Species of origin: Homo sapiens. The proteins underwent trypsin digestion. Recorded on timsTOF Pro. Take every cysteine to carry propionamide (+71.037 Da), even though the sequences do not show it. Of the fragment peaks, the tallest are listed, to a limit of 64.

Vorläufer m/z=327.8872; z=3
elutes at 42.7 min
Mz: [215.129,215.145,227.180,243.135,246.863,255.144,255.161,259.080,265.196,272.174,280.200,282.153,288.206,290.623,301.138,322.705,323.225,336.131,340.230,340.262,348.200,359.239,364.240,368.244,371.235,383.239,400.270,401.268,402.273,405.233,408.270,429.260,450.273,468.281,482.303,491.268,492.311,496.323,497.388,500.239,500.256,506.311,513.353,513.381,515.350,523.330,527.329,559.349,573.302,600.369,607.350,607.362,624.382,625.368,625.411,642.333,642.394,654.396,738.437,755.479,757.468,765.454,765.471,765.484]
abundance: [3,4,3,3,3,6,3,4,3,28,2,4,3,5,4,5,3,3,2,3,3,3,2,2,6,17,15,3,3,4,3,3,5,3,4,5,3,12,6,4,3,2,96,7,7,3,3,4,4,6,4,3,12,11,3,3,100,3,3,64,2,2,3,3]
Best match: LILELKPR (very high, 99%)
Modified residues: none | Error: +1.5 ppm | Explained intensity: 68% | Protein match: Unconventional myosin-Va (MYO5A, Q9Y4I1) | Organism: Homo sapiens | Observed mass: 980.640 Da | Residues whose order the peaks leave open: P7-R8
Peaks accounted for:
272.17  y2
400.27  y3
513.35  y4
642.39  y5
755.48  y6
227.18  b2
340.26  b3
255.14  y2-NH3
383.24  y3-NH3
496.32  y4-NH3
624.38  y5-H2O
625.37  y5-NH3
243.14  int LE
468.28  int ELKP